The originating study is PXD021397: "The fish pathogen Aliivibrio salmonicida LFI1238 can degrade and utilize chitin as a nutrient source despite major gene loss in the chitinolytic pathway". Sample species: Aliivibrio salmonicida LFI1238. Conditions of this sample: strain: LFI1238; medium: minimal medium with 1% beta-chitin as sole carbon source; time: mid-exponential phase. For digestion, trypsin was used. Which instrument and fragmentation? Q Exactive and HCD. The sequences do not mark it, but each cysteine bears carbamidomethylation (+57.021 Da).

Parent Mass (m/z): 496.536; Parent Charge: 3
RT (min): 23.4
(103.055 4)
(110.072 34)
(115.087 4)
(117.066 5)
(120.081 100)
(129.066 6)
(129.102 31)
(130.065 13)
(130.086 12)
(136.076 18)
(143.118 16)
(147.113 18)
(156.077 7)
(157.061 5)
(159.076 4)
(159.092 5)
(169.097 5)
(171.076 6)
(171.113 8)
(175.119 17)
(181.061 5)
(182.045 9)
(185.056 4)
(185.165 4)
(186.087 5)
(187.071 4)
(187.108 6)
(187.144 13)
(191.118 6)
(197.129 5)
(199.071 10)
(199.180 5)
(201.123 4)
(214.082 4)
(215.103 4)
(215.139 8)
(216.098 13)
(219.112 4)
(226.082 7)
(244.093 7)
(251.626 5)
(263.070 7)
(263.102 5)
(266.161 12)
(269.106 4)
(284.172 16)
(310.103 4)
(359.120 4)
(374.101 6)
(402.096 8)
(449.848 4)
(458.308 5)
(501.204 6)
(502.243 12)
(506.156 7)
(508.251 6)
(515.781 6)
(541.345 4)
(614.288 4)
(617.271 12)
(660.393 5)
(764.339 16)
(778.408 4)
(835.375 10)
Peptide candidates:
1) NEDM(ox)FAFDSMHK (prob. 0.99)
Mods: oxidation on M4; Molecular formula: C63H90N16O22S2; Theoretical neutral mass: 1486.5857 Da; Share of listed intensity explained: 55%; Backbone bonds with an ion: 9 of 11; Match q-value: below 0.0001; From protein: Outer membrane protein (VSAL_I1132, B6EJ86); Taxon: Aliivibrio salmonicida
Assigned peaks: y1 +K at 147.113, y2 +H at 284.172, y4 +SM at 502.243, y4++ at 251.626, y5 +D at 617.271, y6 +F at 764.339, y7 +A at 835.375, b2 +NE at 244.093, b3 +D at 359.120, b4 +M(ox) at 506.156, y1-H2O at 129.102, y1-NH3 at 130.086, y2-H2O at 266.161, b2-H2O at 226.082, a2 at 216.098, FA-CO internal at 191.118, FA internal at 219.112, DM(ox) internal at 263.070, FD internal at 263.102, MH internal at 269.106, immonium H at 110.072, immonium F at 120.081